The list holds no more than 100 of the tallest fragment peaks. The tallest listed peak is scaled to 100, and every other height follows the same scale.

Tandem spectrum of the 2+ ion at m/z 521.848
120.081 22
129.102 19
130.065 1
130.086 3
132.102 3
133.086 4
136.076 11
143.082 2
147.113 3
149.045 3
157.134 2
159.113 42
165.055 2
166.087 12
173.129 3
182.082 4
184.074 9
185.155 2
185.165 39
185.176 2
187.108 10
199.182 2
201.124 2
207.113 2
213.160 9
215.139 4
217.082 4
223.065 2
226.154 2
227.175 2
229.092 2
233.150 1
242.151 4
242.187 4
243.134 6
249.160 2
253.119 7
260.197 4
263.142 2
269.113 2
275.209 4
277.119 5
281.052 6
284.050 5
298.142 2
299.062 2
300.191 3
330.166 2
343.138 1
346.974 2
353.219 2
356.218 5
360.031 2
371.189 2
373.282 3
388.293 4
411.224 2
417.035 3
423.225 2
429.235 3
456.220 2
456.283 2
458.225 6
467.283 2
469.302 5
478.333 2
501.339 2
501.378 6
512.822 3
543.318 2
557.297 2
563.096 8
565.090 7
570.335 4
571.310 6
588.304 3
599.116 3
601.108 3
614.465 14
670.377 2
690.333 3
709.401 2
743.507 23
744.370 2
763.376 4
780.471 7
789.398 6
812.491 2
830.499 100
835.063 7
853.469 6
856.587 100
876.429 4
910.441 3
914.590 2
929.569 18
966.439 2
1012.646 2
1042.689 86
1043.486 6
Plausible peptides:
1. SVIELLLKK (confidence 99%)
Elemental formula: C49H91N11O13
Matched intensity: 42%
Backbone bonds with an ion: 8 of 8
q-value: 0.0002
Taxon: Homo sapiens
Residues the ladder does not order: none
Fragment ions: 129.102 -> y1-H2O, 130.086 -> y1-NH3, 147.113 -> y1, 159.113 -> a2, 187.108 -> b2, 275.209 -> y2, 300.191 -> b3, 356.218 -> int. IEL, 388.293 -> y3, 411.224 -> b4-H2O, 429.235 -> b4, 469.302 -> int. IELL, 478.333 -> y8 2+, 501.378 -> y4, 614.465 -> y5, 743.507 -> y6, 856.587 -> y7, 1042.689 -> prec
Apparently also in the isolation window: IVSELQLKL, 2+, precursor 521.83. Ions: 132.102 -> y1, 213.160 -> b2, 260.197 -> y2, 373.282 -> y3, 501.339 -> y4, 670.377 -> b6, 830.499 -> y7, 929.569 -> y8

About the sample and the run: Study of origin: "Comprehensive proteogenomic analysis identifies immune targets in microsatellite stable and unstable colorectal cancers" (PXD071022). The sample was taken from Homo sapiens. Recorded for this sample: material: primary tumor tissue (colon); clinical group: gastrointestinal stromal tumor; extract: HLA class I peptides (W6/32 immunoprecipitation). The workflow contained no protease digestion step. The peptides were measured on Orbitrap Ascend.